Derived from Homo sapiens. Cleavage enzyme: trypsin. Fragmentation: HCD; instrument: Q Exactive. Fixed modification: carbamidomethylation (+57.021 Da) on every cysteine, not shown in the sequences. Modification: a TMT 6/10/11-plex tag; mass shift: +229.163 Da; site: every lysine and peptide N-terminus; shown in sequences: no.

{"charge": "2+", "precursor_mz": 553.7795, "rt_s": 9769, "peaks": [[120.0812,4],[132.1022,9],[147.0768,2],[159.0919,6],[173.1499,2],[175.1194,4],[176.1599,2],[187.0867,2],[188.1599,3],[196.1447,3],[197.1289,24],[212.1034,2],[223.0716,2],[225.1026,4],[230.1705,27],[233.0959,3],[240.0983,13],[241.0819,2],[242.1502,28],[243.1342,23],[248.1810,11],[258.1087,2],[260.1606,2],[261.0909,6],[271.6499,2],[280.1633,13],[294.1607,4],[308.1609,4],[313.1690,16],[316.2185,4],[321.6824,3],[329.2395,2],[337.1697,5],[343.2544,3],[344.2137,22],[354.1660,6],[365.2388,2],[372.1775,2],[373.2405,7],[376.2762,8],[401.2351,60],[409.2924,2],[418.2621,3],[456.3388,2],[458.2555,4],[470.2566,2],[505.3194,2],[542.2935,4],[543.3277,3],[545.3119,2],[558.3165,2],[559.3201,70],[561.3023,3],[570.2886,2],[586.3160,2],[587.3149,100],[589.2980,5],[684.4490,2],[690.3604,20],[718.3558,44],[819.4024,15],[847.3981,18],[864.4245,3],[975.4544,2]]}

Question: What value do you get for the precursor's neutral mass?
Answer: Taking the proton mass 1.00728 off the m/z and then multiplying by 2 gives 1105.544 Da.

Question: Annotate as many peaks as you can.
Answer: 132.1022 = y1, 260.1606 = y2, 344.2137 = b1, 401.2351 = b2, 587.3149 = b3, 718.3558 = b4, 847.3981 = b5, 975.4544 = b6, 242.1502 = y2-H2O, 243.1342 = y2-NH3, 372.1775 = y3-NH3, 570.2886 = b3-NH3, 316.2185 = a1, 373.2405 = a2, 559.3201 = a3, 690.3604 = a4, 819.4024 = a5, 233.0959 = int. ME-CO, 240.0983 = int. EQ-H2O, 258.1087 = int. EQ, 261.0909 = int. ME, 159.0919 = immonium W, 230.1705 = intact tag

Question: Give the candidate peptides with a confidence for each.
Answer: NGWMEQI (0.99)

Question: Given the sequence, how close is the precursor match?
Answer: Referenced to the computed m/z of 553.7787, the error is +1.4 ppm.

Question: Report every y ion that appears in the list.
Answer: y1 and y2.

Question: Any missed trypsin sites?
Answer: Missed sites: 0.

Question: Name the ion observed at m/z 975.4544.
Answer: The peak at m/z 975.4544 is the ion b6, which here means the first 6 residues (NGWMEQ), charge 1+.